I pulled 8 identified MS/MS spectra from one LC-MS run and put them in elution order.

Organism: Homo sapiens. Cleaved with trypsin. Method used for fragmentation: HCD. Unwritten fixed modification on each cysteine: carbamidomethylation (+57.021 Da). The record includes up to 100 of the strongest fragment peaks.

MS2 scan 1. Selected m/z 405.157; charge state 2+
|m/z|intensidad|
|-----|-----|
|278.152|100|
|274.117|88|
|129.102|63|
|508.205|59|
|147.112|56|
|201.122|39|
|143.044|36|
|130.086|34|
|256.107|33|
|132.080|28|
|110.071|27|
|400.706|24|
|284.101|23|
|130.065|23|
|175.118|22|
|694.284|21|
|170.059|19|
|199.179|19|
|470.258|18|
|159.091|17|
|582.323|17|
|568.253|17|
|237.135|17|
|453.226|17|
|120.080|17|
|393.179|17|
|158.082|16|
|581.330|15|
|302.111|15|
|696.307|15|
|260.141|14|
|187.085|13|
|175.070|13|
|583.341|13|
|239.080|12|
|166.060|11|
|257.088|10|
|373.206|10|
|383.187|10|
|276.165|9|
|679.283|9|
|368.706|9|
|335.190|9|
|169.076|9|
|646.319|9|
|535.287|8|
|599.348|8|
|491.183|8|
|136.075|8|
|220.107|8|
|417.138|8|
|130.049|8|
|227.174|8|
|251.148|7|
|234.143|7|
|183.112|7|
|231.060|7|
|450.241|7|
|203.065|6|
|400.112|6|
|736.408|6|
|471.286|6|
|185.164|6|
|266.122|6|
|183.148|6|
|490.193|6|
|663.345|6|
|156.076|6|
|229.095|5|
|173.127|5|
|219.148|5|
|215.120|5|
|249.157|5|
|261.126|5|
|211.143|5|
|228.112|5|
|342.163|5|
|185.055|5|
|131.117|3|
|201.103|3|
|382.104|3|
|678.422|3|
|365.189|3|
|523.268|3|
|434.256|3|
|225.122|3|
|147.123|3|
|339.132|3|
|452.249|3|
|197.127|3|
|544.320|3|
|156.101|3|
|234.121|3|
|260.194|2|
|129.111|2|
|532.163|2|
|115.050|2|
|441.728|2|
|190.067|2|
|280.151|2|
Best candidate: N(deam)WDDMK - 99%
Annotation:
y1-H2O 129.102
y1-NH3 130.086
y1 147.112
W immonium 159.091
y2-H2O 260.141
y2-NH3 261.126
a2 274.117
y2 278.152
b2-H2O 284.101
b2 302.111
y5-NH3^2 339.132
y3 393.179
b3-NH3 400.112
b3 417.138
y4-H2O 490.193
y4-NH3 491.183
y4 508.205
b4 532.163
y5 694.284

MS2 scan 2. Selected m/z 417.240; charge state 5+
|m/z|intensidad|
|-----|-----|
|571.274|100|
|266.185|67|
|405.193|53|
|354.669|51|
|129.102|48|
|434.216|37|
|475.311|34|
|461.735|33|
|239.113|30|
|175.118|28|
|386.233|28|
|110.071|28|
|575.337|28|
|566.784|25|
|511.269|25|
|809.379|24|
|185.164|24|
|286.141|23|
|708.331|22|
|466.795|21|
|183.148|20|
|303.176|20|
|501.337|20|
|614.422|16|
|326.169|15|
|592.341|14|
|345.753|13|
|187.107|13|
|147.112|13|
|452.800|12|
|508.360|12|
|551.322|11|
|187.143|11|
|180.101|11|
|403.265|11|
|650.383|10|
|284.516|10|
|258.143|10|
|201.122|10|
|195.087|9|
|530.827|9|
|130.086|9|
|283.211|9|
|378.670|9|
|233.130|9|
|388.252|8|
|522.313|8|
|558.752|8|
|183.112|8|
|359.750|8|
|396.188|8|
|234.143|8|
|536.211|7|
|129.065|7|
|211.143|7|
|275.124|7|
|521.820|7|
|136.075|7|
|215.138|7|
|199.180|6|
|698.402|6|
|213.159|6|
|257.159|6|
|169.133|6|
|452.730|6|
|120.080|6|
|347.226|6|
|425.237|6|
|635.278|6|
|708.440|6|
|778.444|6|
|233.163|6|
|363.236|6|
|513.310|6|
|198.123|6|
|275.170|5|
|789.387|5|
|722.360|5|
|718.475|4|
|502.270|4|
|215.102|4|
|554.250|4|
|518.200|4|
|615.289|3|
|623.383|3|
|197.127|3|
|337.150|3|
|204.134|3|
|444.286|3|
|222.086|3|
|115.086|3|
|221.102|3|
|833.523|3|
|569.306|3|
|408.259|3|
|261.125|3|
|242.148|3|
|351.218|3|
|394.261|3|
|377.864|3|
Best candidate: (ac)-LKPKPIDVQVITHHMQR - 90%
Annotation:
H immonium 110.071
y1 175.118
internal PI-CO 183.148
internal VI-CO 185.164
internal DV-CO 187.107
internal IT-CO 187.143
internal IT-H2O 197.127
internal PI 211.143
internal VI 213.159
internal DV 215.102
internal IT 215.138
internal TH-H2O 221.102
internal TH 239.113
b2-H2O 266.185
internal HH 275.124
y4^2 286.141
y2 303.176
internal PID 326.169
y5^2 354.669
b3-H2O 363.236
y6-H2O^2 396.188
y6^2 405.193
internal PIDV 425.237
y3 434.216
y7-H2O^2 452.730
y7^2 461.735
y8^2 511.269
b9-H2O^2 522.313
y4-NH3 554.250
y9-NH3^2 566.784
y4 571.274
internal PKPIDV 650.383
y5 708.331
y6 809.379

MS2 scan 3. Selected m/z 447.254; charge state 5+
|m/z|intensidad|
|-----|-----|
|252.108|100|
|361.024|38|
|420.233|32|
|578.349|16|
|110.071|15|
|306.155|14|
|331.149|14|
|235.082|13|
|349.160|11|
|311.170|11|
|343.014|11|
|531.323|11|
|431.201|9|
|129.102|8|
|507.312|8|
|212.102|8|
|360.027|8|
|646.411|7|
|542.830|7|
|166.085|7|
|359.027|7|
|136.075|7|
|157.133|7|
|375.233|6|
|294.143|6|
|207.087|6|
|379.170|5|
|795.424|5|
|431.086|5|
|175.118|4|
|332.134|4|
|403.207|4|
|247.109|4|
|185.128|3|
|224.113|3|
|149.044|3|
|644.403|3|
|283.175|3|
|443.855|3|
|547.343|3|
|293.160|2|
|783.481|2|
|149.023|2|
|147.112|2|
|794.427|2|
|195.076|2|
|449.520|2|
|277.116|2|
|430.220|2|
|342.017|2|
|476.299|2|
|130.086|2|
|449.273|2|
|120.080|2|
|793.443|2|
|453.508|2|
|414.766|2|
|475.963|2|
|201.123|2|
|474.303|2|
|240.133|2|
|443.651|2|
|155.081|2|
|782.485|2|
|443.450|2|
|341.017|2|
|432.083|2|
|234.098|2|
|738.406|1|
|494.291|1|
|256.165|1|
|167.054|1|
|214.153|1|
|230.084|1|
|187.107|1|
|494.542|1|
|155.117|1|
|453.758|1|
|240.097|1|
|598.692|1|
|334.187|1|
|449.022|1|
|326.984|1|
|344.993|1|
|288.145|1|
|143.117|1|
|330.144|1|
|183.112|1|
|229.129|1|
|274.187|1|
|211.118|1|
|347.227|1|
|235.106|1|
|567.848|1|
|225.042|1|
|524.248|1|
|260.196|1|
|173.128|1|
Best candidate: QEYQEKGVRVLEKLGVTVR selected as M+1 - 90%
Annotation:
Y immonium 136.075
y1 175.118
b2-H2O 240.097
y2 274.187
y3 375.233
prec-H2O^5 443.450
prec-NH3^5 443.651
prec-NH3^5+i 443.855
y4 474.303
y13^3 475.963
y13^3+i 476.299
y5 531.323
y6 644.403
b13^2 794.427

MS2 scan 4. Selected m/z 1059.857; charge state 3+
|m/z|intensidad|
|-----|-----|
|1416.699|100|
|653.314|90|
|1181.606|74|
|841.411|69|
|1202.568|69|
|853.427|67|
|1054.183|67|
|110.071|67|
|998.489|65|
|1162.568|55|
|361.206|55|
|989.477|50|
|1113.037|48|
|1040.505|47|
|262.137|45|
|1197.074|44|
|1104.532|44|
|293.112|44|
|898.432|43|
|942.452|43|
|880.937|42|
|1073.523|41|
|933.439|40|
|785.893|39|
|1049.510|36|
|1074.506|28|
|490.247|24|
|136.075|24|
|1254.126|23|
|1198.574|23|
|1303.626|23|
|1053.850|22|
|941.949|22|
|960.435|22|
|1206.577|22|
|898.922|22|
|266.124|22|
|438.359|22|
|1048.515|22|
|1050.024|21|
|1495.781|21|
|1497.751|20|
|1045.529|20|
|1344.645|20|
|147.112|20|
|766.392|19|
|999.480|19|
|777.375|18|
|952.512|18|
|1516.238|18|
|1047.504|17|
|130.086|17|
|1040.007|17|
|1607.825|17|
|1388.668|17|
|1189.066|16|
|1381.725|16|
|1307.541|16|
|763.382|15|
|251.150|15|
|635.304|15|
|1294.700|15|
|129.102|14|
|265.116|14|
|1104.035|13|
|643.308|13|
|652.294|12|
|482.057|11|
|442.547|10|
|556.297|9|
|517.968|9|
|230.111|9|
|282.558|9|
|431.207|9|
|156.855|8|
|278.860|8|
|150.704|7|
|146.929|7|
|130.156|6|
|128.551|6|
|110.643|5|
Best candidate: ATTEDRNTALETLHQNSITQVSIYEVDK selected as M+1 - 90%
Annotation:
H immonium 110.071
y1-H2O 129.102
y1-NH3 130.086
Y immonium 136.075
y1 147.112
internal LH 251.150
y2 262.137
internal YE-CO 265.116
internal HQ 266.124
internal YE 293.112
y3 361.206
y4 490.247
y5-H2O 635.304
b12-H2O^2 643.308
y5 653.314
y6 766.392
b14^2 777.375
b15^2 841.411
y7 853.427
y15^2 880.937
b16^2 898.432
b17-NH3^2 933.439
b17^2 941.949
b17^2+i 942.452
y8 952.512
b9 960.435
b18-H2O^2 989.477
b18^2 998.489
b19-H2O^2 1040.007
b19-NH3^2 1040.505
a10 1045.529
prec-NH3^3 1053.850
prec-NH3^3+i 1054.183
b10 1073.523
b20-H2O^2 1104.035
b20-NH3^2 1104.532
b20^2 1113.037
b21^2 1162.568
y10 1181.606
b22-H2O^2 1197.074
b11 1202.568
b23-NH3^2 1254.126
y11 1294.700
b12 1303.626
y12 1381.725
b13 1416.699
y13 1495.781

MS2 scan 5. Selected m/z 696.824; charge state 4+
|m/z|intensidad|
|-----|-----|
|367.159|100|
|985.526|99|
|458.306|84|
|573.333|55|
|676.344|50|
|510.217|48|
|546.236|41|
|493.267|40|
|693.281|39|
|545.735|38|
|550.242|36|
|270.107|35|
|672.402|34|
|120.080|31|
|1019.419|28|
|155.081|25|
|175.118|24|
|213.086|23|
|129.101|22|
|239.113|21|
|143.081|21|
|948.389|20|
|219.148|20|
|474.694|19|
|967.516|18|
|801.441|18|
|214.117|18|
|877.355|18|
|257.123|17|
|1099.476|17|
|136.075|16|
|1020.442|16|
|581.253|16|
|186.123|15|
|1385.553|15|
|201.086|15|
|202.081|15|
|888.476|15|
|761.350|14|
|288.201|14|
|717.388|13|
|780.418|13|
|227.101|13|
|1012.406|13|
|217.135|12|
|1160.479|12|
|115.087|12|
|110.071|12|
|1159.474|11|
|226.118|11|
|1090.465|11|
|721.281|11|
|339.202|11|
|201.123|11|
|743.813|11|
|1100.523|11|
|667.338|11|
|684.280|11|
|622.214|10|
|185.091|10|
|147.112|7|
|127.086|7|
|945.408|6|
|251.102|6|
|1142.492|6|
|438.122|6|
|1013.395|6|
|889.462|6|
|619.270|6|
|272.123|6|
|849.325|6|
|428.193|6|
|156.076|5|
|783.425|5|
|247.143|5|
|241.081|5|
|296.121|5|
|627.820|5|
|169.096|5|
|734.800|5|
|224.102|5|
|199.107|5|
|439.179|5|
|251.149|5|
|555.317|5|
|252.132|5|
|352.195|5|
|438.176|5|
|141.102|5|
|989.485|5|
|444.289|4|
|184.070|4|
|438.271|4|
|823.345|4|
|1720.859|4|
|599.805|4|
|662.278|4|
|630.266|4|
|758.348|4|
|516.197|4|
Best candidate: FVDEQEEAAAAAAEPGPDPSEVDGLLR selected as M+1 - 90%
Annotation:
F immonium 120.080
y1 175.118
internal AAA 214.117
a2 219.148
b2 247.143
internal PGP 252.132
internal GPD 270.107
internal EAA 272.123
y2 288.201
internal PGPD 367.159
y4 458.306
y9^2 493.267
y5-H2O 555.317
y5 573.333
b5 619.270
y12^2 627.820
y13-H2O^2 667.338
y6 672.402
y13^2 676.344
y7-H2O 783.425
y7 801.441
b7 877.355
y8 888.476
b8 948.389
y9-H2O 967.516
y9 985.526
b9 1019.419
b10 1090.465

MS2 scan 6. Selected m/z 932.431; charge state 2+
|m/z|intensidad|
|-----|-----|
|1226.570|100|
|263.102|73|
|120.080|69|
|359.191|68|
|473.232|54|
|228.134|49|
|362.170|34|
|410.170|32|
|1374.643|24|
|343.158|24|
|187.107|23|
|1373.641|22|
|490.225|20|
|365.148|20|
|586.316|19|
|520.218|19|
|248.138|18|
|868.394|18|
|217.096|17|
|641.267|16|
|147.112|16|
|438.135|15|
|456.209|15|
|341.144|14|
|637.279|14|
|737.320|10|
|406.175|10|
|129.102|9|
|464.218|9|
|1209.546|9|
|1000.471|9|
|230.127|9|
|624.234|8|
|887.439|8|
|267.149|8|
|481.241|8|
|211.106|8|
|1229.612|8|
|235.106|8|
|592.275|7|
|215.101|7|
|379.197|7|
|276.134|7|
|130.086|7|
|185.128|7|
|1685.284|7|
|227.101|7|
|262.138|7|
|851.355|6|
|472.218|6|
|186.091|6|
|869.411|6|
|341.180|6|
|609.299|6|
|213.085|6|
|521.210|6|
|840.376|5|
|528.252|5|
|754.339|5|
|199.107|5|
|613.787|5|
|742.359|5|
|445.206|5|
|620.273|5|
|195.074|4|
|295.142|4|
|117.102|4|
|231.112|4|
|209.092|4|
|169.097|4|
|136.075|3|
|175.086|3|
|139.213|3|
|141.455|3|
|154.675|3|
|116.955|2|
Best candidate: FDVQFPENNWINPDK selected as M+1 - 90%
Annotation:
F immonium 120.080
y1-H2O 129.102
y1-NH3 130.086
y1 147.112
internal DV-CO 187.107
internal PE-CO 199.107
internal PE-H2O 209.092
internal PD 213.085
internal DV 215.101
internal PE 227.101
internal VQ 228.134
a2 235.106
internal QF-CO 248.138
y2 262.138
b2 263.102
internal QF 276.134
internal PEN 341.144
y3-H2O 341.180
internal DVQ 343.158
y3 359.191
b3 362.170
y4-NH3 456.209
b4-H2O 472.218
y4 473.232
b4 490.225
internal NNWI 528.252
y5 586.316
y10^2 613.787
b5-NH3 620.273
internal PENNW 641.267
y7-NH3 869.411
y8 1000.471
y10-NH3 1209.546
y10 1226.570
y11 1373.641
y11+i 1374.643

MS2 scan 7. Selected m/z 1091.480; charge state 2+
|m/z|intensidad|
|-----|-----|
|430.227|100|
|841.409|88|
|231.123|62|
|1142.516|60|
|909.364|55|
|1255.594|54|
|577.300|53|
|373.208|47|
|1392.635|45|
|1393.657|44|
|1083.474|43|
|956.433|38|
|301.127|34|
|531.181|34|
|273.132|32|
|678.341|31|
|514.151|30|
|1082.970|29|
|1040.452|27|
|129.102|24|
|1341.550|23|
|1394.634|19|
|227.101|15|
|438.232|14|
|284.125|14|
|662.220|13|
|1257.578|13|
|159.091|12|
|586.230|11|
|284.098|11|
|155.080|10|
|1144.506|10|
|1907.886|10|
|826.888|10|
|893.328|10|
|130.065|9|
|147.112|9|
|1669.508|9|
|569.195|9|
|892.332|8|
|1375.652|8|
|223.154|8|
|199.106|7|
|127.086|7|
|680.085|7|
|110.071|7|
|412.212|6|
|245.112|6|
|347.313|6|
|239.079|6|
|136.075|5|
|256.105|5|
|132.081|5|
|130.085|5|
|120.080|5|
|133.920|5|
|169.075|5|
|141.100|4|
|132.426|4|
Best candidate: NWDDMKHLWDYTFGPEK - 99%
Annotation:
H immonium 110.071
F immonium 120.080
internal GP-CO 127.086
y1-H2O 129.102
y1-NH3 130.085
Y immonium 136.075
y1 147.112
internal GP 155.080
W immonium 159.091
internal PE-CO 199.106
internal PE 227.101
a2 273.132
b2-NH3 284.098
internal GPE 284.125
b2 301.127
y3 373.208
y4-H2O 412.212
y4 430.227
b4-NH3 514.151
b4 531.181
y5 577.300
b5 662.220
y6 678.341
y7 841.409
b7-H2O 909.364
y8 956.433
b8 1040.452
prec-NH3^2 1082.970
prec-NH3^2+i 1083.474
y9 1142.516
y10 1255.594
b10 1341.550
y11 1392.635

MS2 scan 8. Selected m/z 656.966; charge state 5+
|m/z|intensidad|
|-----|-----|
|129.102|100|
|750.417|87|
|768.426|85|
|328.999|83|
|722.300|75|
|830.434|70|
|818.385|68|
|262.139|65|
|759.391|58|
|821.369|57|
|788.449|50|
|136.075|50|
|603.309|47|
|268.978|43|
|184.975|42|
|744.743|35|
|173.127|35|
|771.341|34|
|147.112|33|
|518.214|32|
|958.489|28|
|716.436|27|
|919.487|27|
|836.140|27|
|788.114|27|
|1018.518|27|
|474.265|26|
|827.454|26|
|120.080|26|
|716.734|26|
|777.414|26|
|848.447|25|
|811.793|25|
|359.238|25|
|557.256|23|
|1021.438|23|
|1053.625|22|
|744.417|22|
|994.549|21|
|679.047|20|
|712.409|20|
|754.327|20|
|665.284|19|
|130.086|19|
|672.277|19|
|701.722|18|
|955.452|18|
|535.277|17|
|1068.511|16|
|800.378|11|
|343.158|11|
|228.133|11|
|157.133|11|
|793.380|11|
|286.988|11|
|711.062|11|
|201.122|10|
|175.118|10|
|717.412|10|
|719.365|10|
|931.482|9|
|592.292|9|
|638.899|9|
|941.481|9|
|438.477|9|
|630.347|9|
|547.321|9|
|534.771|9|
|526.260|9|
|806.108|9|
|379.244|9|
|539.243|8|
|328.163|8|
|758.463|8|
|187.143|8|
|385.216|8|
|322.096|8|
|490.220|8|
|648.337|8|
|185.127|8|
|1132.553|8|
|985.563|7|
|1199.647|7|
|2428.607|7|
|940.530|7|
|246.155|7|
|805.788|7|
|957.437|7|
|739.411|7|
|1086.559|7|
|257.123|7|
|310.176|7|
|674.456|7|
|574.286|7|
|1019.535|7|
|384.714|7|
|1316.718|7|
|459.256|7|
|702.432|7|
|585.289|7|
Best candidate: SLKFATEAAITILRIDDLIKLHPESKDDK - 99%
Annotation:
F immonium 120.080
y1-H2O 129.102
y1-NH3 130.086
y1 147.112
a2 173.127
b2 201.122
y2 262.139
internal KLH 379.244
internal RID 385.216
b4-NH3 459.256
y9-NH3^2 526.260
y9^2 534.771
b5 547.321
internal PESKD 557.256
y5-H2O 574.286
y5 592.292
internal PESKDD 672.277
y17^3 679.047
y18^3 716.734
y19^3 750.417
b7-H2O 759.391
b7 777.414
y20^3 788.114
y20^3+i 788.449
y7-H2O 800.378
y21^3 811.793
y7 818.385
b8-H2O 830.434
b8 848.447
b9 919.487
y8 955.452